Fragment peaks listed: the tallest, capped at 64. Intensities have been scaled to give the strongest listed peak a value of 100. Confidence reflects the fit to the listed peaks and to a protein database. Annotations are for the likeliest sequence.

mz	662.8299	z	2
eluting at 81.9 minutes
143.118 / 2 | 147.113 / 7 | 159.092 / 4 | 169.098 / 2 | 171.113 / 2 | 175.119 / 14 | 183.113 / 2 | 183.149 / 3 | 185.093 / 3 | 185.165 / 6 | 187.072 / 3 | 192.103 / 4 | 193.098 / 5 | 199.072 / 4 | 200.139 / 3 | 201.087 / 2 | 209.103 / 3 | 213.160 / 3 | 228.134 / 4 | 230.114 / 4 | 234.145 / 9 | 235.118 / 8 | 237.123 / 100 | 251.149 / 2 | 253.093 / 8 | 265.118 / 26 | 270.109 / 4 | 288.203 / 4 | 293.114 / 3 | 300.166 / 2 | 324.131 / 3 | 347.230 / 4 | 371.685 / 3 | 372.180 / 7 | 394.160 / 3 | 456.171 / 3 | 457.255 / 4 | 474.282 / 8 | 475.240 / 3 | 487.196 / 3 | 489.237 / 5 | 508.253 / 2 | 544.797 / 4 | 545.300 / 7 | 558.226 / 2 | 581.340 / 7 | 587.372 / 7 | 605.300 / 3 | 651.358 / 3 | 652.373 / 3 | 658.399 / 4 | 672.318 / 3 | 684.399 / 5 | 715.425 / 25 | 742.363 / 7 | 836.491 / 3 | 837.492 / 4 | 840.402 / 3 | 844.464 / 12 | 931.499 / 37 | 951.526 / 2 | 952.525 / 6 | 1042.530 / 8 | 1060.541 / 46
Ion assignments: [(237.123, "a2"), (1060.541, "y9"), (931.499, "y8"), (265.118, "b2"), (715.425, "y6"), (175.119, "y1"), (844.464, "y7"), (1042.530, "y9-H2O"), (474.282, "y3"), (587.372, "y4"), (288.203, "y2"), (457.255, "y3-NH3"), (159.092, "immonium W"), (658.399, "y5"), (293.114, "internal-YE"), (394.160, "b3"), (187.072, "internal-EG")]
Rank 1: TYESEGALWLR
How sure: 99%
Other possibilities: nothing close
PTMs: none; Chemical formula: C60H89N15O19; Theoretical neutral mass: 1323.6459 Da; Mass error: -0.5 ppm; Intensity explained: 62%; Bond coverage: 9 of 10; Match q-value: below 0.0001; Protein match: Arginine--tRNA ligase (argS, Q1LS94); Taxon: Cupriavidus metallidurans; Precursor neutral mass: 1323.645 Da; Stretches of unproven order: T1-Y2

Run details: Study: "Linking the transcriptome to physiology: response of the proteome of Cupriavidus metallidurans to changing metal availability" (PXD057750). Species: Cupriavidus metallidurans CH34. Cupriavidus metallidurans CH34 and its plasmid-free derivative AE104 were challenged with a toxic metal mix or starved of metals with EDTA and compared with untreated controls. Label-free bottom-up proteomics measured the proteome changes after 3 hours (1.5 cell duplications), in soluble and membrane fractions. The sample: medium: Tris-buffered mineral salt medium with sodium gluconate. Proteolysis was carried out with trypsin. Recorded with HCD fragmentation (instrument: Orbitrap Exploris 480).